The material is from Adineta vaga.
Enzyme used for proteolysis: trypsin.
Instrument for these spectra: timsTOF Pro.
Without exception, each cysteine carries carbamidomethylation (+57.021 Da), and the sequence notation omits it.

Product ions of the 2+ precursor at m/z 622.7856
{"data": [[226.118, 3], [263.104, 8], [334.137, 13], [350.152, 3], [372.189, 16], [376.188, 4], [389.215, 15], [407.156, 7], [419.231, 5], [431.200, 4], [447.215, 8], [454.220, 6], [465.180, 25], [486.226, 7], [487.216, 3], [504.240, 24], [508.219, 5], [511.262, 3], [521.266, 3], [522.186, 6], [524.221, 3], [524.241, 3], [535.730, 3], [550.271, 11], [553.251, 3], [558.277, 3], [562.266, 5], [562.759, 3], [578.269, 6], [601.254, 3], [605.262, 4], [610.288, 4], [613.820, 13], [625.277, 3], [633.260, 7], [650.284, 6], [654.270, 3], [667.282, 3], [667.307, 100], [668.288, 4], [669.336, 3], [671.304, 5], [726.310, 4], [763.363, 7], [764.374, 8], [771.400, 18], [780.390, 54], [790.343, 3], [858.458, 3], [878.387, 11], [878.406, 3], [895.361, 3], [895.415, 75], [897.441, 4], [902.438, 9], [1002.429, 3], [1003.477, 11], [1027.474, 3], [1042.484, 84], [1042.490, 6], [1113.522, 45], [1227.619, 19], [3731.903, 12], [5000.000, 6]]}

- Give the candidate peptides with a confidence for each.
  MAFDIYDQNK - 0.99

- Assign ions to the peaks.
  y5 at 667.307, y8 at 1042.484, y7 at 895.415, y6 at 780.390, y9 at 1113.522, b4 at 465.180, y4 at 504.240, y3-NH3 at 372.189, y3 at 389.215, int(AFD) at 334.137, a5 at 550.271, y7-NH3 at 878.387, int(FD) at 263.104, y4-H2O at 486.226, int(YDQ) at 407.156, y6-NH3 at 763.363, b5 at 578.269, y5-NH3 at 650.284, int(FDI) at 376.188, b3 at 350.152, y4-NH3 at 487.216

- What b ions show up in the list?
  b3, b4 and b5.